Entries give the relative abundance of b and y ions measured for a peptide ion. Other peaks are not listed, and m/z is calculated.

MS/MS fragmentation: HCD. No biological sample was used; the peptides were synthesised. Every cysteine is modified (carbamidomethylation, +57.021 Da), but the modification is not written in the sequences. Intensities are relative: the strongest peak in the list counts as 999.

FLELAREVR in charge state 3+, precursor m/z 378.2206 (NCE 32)
175.119 : 240 [y1]
261.160 : 40 [b2]
274.187 : 450 [y2]
315.688 : 60 [y5++]
372.230 : 360 [y6++]
403.230 : 80 [y3]
436.751 : 999 [y7++]
493.293 : 929 [y8++]

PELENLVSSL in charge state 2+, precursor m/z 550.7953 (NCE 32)
132.102 : 609 [y1]
219.134 : 729 [y2]
227.103 : 230 [b2]
306.166 : 290 [y3]
340.187 : 180 [b3]
469.229 : 280 [b4]
583.272 : 589 [b5]
696.356 : 999 [b6]
795.425 : 130 [b7]

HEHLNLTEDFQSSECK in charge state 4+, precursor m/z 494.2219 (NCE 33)
147.113 : 160 [y1]
173.089 : 30 [b4+++]
202.587 : 10 [b3++]
259.130 : 20 [b4++]
262.113 : 20 [y4++]
267.109 : 90 [b2]
305.629 : 30 [y5++]
307.143 : 460 [y2]
316.151 : 400 [b5++]
372.693 : 320 [b6++]
404.168 : 80 [b3]
423.217 : 260 [b7++]
436.186 : 90 [y3]
487.738 : 180 [b8++]
517.252 : 120 [b4]
523.218 : 280 [y4]
545.252 : 999 [b9++]
610.250 : 759 [y5]
618.786 : 40 [b10++]
631.295 : 220 [b5]
738.309 : 70 [y6]
744.379 : 210 [b6]
845.426 : 30 [b7]
974.469 : 20 [b8]
1089.496 : 120 [b9]

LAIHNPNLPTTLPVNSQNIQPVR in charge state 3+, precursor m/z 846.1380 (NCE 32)
175.119 : 110 [y1]
185.128 : 20 [b2]
371.240 : 340 [y3]
380.709 : 60 [b7++]
435.271 : 60 [b4]
437.251 : 50 [b8++]
485.777 : 50 [b9++]
499.299 : 150 [y4]
549.314 : 260 [b5]
577.817 : 120 [y10++]
612.383 : 60 [y5]
626.344 : 140 [y11++]
726.426 : 100 [y6]
760.410 : 160 [b7]
854.484 : 90 [y7]
873.494 : 599 [b8]
941.516 : 170 [y8]
1055.559 : 360 [y9]
1154.628 : 240 [y10]
1172.642 : 50 [b11]
1251.680 : 999 [y11]
1285.726 : 100 [b12]
1364.765 : 40 [y12]

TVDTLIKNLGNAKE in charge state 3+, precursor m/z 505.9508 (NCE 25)
148.060 : 10 [y1]
201.123 : 190 [b2]
276.155 : 20 [y2]
316.150 : 30 [b3]
437.243 : 20 [y8++]
443.256 : 20 [b8++]
493.785 : 50 [y9++]
518.257 : 50 [y5]
550.327 : 50 [y10++]
600.851 : 100 [y11++]
631.341 : 10 [y6]
658.364 : 999 [y12++]
707.899 : 70 [y13++]
745.384 : 30 [y7]
873.479 : 30 [y8]

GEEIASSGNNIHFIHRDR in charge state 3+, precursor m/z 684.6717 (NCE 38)
175.119 : 729 [y1]
187.071 : 999 [b2]
290.146 : 80 [y2]
316.114 : 529 [b3]
490.762 : 80 [y7++]
547.304 : 80 [y8++]
661.347 : 30 [y10++]
689.858 : 140 [y11++]
733.374 : 180 [y12++]
776.890 : 420 [y13++]
812.409 : 679 [y14++]
843.458 : 40 [y6]
868.951 : 170 [y15++]
933.472 : 80 [y16++]
980.517 : 50 [y7]

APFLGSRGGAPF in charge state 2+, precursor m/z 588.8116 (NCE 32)
166.086 : 20 [y1]
169.097 : 330 [b2]
263.139 : 589 [y2]
316.166 : 270 [b3]
334.176 : 10 [y3]
422.227 : 40 [b9++]
429.250 : 70 [b4]
457.746 : 30 [b10++]
504.767 : 10 [y10++]
506.272 : 10 [b11++]
553.293 : 270 [y11++]
604.320 : 30 [y6]
691.352 : 100 [y7]
729.404 : 20 [b7]
748.374 : 999 [y8]
843.447 : 180 [b9]
861.458 : 749 [y9]
914.484 : 340 [b10]
1008.526 : 639 [y10]
1105.579 : 40 [y11]

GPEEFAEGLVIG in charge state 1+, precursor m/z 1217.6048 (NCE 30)
155.081 : 160 [b2]
284.124 : 819 [b3]
413.167 : 999 [b4]
560.235 : 589 [b5]
587.340 : 50 [y6]
631.272 : 519 [b6]
760.315 : 589 [b7]
817.336 : 500 [b8]
930.420 : 749 [b9]
1029.489 : 400 [b10]
1142.573 : 90 [b11]

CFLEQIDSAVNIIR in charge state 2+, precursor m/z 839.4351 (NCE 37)
175.119 : 280 [y1]
288.203 : 110 [y2]
308.106 : 999 [b2]
401.287 : 70 [y3]
421.190 : 569 [b3]
515.330 : 160 [y4]
550.233 : 100 [b4]
614.398 : 110 [y5]
678.292 : 20 [b5]
685.436 : 110 [y6]
772.468 : 659 [y7]
887.495 : 589 [y8]
1000.579 : 420 [y9]
1128.637 : 370 [y10]
1257.680 : 340 [y11]
1370.764 : 200 [y12]

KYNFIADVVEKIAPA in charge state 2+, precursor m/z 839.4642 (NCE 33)
187.108 : 999 [y2]
258.145 : 340 [y3]
292.166 : 50 [b2]
371.229 : 30 [y4]
406.208 : 50 [b3]
426.716 : 20 [b7++]
476.250 : 10 [b8++]
499.324 : 40 [y5]
553.277 : 70 [b4]
628.366 : 20 [y6]
654.353 : 20 [b11++]
666.361 : 120 [b5]
693.885 : 20 [y13++]
710.895 : 120 [b12++]
727.435 : 30 [y7]
737.398 : 120 [b6]
746.414 : 170 [b13++]
794.940 : 10 [b14++]
852.425 : 130 [b7]
941.530 : 10 [y9]
951.493 : 170 [b8]
1012.567 : 20 [y10]
1050.562 : 190 [b9]
1125.651 : 10 [y11]
1179.604 : 200 [b10]
1307.699 : 70 [b11]
1420.783 : 70 [b12]
1491.821 : 100 [b13]

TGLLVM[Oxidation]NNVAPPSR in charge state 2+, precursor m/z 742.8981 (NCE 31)
159.076 : 30 [b2]
175.119 : 90 [y1]
262.151 : 10 [y2]
272.160 : 320 [b3]
359.204 : 80 [y3]
385.245 : 140 [b4]
456.257 : 999 [y4]
484.313 : 50 [b5]
501.245 : 20 [y9++]
527.294 : 290 [y5]
550.779 : 10 [y10++]
607.322 : 20 [y11++]
626.362 : 80 [y6]
631.348 : 20 [b6]
740.405 : 70 [y7]
745.391 : 10 [b7]
854.448 : 160 [y8]
859.434 : 20 [b8]
958.503 : 30 [b9]
1001.483 : 260 [y9]
1029.540 : 40 [b10]
1100.552 : 170 [y10]
1213.636 : 50 [y11]